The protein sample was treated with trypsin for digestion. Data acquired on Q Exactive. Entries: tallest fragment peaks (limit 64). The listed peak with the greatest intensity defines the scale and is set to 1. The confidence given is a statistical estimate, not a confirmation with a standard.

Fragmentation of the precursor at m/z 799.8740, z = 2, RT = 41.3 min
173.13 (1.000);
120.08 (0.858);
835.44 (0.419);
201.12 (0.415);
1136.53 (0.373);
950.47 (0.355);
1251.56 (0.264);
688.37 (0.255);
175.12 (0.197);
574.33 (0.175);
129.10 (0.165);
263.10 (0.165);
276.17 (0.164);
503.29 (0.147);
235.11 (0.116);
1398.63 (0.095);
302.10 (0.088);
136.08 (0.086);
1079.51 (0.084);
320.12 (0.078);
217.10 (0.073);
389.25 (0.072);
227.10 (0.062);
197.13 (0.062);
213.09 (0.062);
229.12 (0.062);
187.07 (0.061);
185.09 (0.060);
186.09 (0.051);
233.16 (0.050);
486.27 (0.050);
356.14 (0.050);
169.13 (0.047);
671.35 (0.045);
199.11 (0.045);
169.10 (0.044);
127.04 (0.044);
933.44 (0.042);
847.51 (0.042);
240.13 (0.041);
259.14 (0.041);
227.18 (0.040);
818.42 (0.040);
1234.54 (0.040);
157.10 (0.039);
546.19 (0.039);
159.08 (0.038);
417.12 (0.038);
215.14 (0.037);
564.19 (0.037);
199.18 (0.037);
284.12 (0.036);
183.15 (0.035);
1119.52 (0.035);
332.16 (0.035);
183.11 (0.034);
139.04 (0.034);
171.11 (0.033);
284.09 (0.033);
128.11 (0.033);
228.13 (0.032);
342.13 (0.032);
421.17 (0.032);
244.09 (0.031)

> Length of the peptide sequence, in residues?
Residues: 14.

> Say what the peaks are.
y1 +R = 175.12; y2 +T = 276.17; y3 +I = 389.25; y4 +N = 503.29; y5 +A = 574.33; y6 +N = 688.37; y7 +F = 835.44; y8 +D = 950.47; y9 +E = 1079.51; y10 +G = 1136.53; y11 +D = 1251.56; y12 +F = 1398.63; b2 +SL = 201.12; y2-NH3 = 259.14; y4-NH3 = 486.27; y6-NH3 = 671.35; y7-NH3 = 818.42; y8-NH3 = 933.44; y10-NH3 = 1119.52; y11-NH3 = 1234.54; b2-H2O = 183.11; a2 = 173.13; internal-NA = 186.09; internal-IT-H2O = 197.13; internal-IT = 215.14; internal-NI = 228.13; internal-FD-CO = 235.11; internal-FD = 263.10; internal-DGE-H2O = 284.09; internal-DGE = 302.10; internal-FDG = 320.12; internal-DGED = 417.12; Imm-F = 120.08

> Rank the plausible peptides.
SLFDGEDFNANITR - 99%

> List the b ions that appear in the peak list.
b2.

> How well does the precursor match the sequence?
Taking 799.8759 as the calculated m/z, the error equals -2.4 ppm.